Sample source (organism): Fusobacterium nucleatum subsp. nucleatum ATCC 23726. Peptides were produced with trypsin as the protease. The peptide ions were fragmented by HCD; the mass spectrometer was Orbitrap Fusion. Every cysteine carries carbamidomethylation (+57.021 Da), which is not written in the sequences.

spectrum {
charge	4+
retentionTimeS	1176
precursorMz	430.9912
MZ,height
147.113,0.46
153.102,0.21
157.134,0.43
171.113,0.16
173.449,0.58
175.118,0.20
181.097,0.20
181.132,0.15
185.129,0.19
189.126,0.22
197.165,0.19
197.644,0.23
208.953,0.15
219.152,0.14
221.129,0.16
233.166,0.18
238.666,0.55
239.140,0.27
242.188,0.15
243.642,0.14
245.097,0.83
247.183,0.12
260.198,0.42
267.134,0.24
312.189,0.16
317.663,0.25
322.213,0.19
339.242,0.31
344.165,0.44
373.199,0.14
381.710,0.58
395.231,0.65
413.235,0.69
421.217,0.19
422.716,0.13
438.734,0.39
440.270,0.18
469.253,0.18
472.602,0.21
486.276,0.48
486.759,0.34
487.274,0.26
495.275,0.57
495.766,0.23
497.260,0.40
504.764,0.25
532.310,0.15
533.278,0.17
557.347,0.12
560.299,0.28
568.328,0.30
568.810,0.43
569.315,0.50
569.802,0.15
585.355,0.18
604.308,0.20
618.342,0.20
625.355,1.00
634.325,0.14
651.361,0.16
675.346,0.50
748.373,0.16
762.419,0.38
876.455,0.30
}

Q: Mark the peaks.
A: {"147.113": "y1 +K", "440.270": "y3 +HR", "568.328": "y4 +Q", "625.355": "y5 +G", "762.419": "y6 +H", "381.710": "y6 2+", "876.455": "y7 +N", "438.734": "y7 2+", "495.275": "y8 2+ +L", "568.810": "y9 2+ +F", "618.342": "y10 2+ +V", "242.188": "b2 +KI", "339.242": "b3 +P", "486.276": "b4 +M[Oxidation]", "243.642": "b4 2+", "373.199": "y6-NH3 2+", "486.759": "y8-NH3 2+", "560.299": "y9-NH3 2+", "322.213": "b3-NH3", "469.253": "b4-NH3", "344.165": "int PM[Oxidation]V", "569.315": "y9 2+ iso1"}

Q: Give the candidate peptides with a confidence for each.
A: KIPM[Oxidation]VFLNHGQHRK (0.99)

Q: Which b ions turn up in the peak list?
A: b2, b3 and b4.

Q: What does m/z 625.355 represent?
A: m/z 625.355 = y5; the last 5 residues (GQHRK), charge 1+.

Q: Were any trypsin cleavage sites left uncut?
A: Count: 2. Location: after K1 and R13.

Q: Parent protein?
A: 2-hydroxyglutaryl-CoA dehydratase D-component (hgdB, D5RC19), residues 118 to 131.